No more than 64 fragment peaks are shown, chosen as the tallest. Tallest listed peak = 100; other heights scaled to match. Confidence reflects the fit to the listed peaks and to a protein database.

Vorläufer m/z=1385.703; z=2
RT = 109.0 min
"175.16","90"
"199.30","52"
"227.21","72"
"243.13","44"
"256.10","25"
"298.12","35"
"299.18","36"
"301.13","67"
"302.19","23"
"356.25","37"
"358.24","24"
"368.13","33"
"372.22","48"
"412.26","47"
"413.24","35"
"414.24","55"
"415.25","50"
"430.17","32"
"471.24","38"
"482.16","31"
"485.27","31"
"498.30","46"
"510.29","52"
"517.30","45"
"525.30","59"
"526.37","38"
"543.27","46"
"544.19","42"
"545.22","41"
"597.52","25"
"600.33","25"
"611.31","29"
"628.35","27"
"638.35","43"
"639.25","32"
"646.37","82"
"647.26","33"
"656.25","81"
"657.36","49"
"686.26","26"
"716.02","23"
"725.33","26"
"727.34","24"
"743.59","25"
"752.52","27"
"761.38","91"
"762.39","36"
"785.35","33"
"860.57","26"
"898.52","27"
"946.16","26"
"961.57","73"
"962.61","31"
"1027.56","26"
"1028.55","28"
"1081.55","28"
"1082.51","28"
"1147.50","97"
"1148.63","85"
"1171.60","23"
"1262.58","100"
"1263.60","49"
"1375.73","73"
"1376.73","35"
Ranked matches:
1. LLEDGQIEELAALIDGETVDEQTLR 0.99
Molecular formula: C118H196N30O46
Calculated monoisotopic mass: 2769.3920 Da
Matched intensity: 50%
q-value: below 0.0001
Neutral mass: 2769.391 Da
Order not fixed by the main ion series: G5-Q6, I7-E8, L10-L13, G16-E17, Q22-L24
Assignments:
y1	175.16
a2	199.30
b2	227.21
b3	356.25
b4	471.24
b5-H2O	510.29
y4	517.30
a6 or y5-H2O	628.35
b6-H2O	638.35
y5	646.37
y5 isotope	647.26
b6	656.25
b7-NH3	752.52
y6	761.38
y6 isotope	762.39
y7	860.57
b8	898.52
y8	961.57
y8 isotope	962.61
b9	1027.56
y10	1147.50
y10 isotope	1148.63
y11	1262.58
y11 isotope	1263.60
y12	1375.73

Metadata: Sample source (organism): Mycolicibacterium smegmatis. Whole-cell proteomics of Mycobacterium smegmatis wild type and a nagA deletion mutant grown in 7H9 medium to mid-exponential phase. The study asks how loss of the GlcNAc-6-P deacetylase NagA changes cell wall related protein abundance. Experimental condition: material: whole cells; medium: Middlebrook 7H9; time: mid-exponential phase (OD600 0.8); genotype: wild type. The protease here was trypsin. Measured on Orbitrap Fusion. Fragment masses are of low resolution, good to about 0.5 m/z.